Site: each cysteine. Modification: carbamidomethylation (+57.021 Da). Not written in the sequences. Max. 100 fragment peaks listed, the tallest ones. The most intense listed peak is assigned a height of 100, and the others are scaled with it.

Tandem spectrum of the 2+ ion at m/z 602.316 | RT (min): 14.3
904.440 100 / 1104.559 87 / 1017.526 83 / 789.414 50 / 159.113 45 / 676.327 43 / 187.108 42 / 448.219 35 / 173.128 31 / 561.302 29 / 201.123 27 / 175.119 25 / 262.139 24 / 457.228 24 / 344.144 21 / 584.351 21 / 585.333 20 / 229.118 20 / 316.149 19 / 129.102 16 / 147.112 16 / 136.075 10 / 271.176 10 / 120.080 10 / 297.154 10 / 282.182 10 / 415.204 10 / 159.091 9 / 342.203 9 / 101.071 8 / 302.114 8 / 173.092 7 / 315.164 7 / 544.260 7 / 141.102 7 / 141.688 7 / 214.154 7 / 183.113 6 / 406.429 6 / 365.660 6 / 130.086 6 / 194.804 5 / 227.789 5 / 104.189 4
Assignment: VSLDIDLWDK 0.99
Modified residues: none
Intensity explained: 80%
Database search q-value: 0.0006
Fragment assignments:
mz,ion
129.102,y1-18
130.086,y1-17
147.112,y1
159.091,imm. W
159.113,a2
173.128,int(SL-28)
183.113,int(SL-18)
187.108,b2
201.123,int(SL)
229.118,int(LD)
262.139,y2
282.182,b3-18
302.114,int(WD)
316.149,int(SLD)
342.203,int(LDI)
344.144,int(DID)
448.219,y3
457.228,int(LDID)
561.302,y4
676.327,y5
789.414,y6
904.440,y7
1017.526,y8
1104.559,y9

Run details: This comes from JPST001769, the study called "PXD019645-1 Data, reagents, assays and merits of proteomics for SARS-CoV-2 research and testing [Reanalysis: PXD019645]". The protease used was trypsin. MS instrument: Orbitrap Fusion Lumos.